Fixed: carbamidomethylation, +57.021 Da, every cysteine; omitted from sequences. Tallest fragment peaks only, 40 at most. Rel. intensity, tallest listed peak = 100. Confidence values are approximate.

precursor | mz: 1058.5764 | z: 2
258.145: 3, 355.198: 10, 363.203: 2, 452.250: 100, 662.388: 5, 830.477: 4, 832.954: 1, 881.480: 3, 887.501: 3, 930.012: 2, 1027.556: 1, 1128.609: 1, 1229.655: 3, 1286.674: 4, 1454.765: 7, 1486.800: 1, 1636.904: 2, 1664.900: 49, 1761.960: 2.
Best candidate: ITSAASVLFHTTGPAPLPPPAA
ID confidence: 0.90
Modifications: none
Monoisotopic mass: 2115.1364 Da
Precursor mass error: +0.9 ppm
Bond coverage: 9 of 21
Residues the ladder does not order: I1-V7, L8-H10, P14-A15, P16-L17, P20-A22
Fragment assignments: y3 258.145, y4 355.198, y5 452.250, y7 662.388, y9 830.477, y10 887.501, y15 1486.800, b10 1027.556, b11 1128.609, b12 1229.655, b13 1286.674, b15 1454.765, b17 1664.900, b17(2+) 832.954, b18 1761.960, b18(2+) 881.480, b19(2+) 930.012, a17 1636.904, internal PPPA 363.203

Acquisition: Sample conditions: run type: standard. Fragmented using HCD. Material: synthetic peptides.